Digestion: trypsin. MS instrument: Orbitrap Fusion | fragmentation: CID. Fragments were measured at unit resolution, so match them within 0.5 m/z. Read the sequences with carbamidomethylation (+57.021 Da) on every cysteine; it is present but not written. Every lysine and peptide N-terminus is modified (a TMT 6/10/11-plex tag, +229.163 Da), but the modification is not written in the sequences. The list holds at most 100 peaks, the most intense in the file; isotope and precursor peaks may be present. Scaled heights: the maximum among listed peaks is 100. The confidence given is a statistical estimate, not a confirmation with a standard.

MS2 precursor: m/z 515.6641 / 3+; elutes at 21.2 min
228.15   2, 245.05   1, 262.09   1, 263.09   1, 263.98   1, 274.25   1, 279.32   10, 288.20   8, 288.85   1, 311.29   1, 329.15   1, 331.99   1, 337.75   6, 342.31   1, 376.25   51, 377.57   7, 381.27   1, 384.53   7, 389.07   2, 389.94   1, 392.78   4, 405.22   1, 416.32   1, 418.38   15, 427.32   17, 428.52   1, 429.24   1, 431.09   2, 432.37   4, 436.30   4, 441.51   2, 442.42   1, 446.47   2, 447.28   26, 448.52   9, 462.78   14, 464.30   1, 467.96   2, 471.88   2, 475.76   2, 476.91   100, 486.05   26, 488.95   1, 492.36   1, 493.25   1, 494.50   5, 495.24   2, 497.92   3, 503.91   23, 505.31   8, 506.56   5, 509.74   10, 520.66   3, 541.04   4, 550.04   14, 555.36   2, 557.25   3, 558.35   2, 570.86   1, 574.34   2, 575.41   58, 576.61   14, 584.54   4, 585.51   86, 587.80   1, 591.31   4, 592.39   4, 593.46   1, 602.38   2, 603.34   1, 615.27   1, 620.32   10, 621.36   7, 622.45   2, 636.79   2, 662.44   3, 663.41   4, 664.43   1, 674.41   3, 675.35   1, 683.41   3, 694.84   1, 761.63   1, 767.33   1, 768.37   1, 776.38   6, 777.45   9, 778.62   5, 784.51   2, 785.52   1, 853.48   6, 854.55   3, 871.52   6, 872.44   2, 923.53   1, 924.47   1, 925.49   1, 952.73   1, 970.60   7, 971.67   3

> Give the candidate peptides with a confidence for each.
* LLVQTSVQAK (prob. 0.99)

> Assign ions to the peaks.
{"288.20": "y3(2+)", "376.25": "y1", "392.78": "b5(2+)", "427.32": "b6-18(2+)", "436.30": "b6(2+)", "447.28": "y2", "476.91": "b7-18(2+)", "486.05": "b7(2+)", "509.74": "parent-18(3+)", "550.04": "b8(2+)", "575.41": "y3", "585.51": "b9(2+)", "674.41": "y4", "675.35": "y4 M+1", "683.41": "b4", "784.51": "b5", "785.52": "b5 M+1", "853.48": "b6-18", "871.52": "b6", "872.44": "b6 M+1", "970.60": "b7", "971.67": "b7 M+1"}

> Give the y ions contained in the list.
y1, y2, y3 and y4.

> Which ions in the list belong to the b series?
b4, b5, b6, b7, b8 and b9.

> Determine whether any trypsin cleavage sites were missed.
No.

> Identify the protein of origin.
MHC class II regulatory factor RFX1 (RFX1, P22670), residues 145 to 154.